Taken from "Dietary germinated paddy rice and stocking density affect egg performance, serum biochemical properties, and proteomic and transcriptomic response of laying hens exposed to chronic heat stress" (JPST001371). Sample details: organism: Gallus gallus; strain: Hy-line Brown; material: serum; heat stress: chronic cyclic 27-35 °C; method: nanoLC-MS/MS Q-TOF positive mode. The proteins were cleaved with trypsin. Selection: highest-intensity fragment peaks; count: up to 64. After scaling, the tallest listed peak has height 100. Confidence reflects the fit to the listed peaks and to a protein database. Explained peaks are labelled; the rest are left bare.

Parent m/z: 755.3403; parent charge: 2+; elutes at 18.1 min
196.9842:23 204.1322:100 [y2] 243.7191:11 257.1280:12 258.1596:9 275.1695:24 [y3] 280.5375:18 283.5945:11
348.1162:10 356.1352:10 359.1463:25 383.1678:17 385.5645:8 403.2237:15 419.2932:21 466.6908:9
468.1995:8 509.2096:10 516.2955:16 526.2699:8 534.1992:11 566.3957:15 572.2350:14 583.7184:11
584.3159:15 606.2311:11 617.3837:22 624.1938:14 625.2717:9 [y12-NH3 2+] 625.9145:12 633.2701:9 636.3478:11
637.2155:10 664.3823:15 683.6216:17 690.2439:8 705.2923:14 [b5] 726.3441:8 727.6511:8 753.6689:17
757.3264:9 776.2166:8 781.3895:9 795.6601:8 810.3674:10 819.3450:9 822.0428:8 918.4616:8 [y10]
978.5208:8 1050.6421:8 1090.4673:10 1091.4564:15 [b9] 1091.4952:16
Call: DQC[+71.0371]C[+71.0371]IISGESGAGK
Conf.: strong